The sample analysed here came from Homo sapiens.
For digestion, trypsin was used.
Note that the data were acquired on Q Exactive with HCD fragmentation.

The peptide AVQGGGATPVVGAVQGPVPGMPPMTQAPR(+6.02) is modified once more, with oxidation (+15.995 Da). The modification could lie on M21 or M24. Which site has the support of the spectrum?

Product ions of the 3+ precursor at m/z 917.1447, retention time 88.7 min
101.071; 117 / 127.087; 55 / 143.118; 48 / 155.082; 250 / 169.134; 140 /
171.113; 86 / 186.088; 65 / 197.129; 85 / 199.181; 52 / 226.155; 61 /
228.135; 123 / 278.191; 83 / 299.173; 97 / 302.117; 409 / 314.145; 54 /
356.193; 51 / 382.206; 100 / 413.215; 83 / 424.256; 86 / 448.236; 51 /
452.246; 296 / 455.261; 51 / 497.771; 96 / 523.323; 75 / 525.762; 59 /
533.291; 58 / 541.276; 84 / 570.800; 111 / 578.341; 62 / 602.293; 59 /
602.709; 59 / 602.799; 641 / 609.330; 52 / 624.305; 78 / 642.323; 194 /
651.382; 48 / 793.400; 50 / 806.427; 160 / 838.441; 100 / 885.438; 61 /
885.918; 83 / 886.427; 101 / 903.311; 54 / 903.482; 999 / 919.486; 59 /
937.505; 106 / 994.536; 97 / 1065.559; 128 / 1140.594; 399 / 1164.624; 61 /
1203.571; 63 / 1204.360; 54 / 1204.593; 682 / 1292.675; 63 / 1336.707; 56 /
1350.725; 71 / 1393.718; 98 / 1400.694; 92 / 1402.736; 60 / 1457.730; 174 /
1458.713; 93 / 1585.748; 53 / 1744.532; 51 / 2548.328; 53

When tested against y8(2+) at 452.246, y7 at 806.427 and y8 at 903.482, the placement at M21 holds and the placement at M24 does not. The answer is M21, corresponding to AVQGGGATPVVGAVQGPVPGM(+15.99)PPMTQAPR(+6.02).

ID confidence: 99%
Fragment assignments:
- y8, 903.482
- y11, 1204.593
- y11(2+), 602.799
- internal-PGM(+15.99), 302.117
- y23(2+), 1140.594
- y8(2+), 452.246
- internal-GP, 155.082
- b8, 642.323
- y14, 1457.730
- y7, 806.427
- internal-PV-CO, 169.134
- b13, 1065.559
- internal-VQ, 228.135
- imm Q, 101.071
- y11-CH4SO(2+), 570.800
- b11, 937.505
- b10, 838.441
- internal-VQGP, 382.206
- b12, 994.536
- b3, 299.173
- y13, 1400.694
- internal-PVVGA, 424.256
- b2, 171.113
- internal-PV, 197.129
- b7, 541.276
- y2, 278.191
- b5, 413.215
- b8-H2O, 624.305
- internal-PVVGAV, 523.323
- internal-QG, 186.088
- b15, 1292.675
- y5, 578.341
- b14, 1164.624
- y9(2+), 525.762
- b11-H2O, 919.486
- y13-CH4SO, 1336.707
- internal-GP-CO, 127.087
- b4, 356.193
- y15(2+), 793.400
- a2, 143.118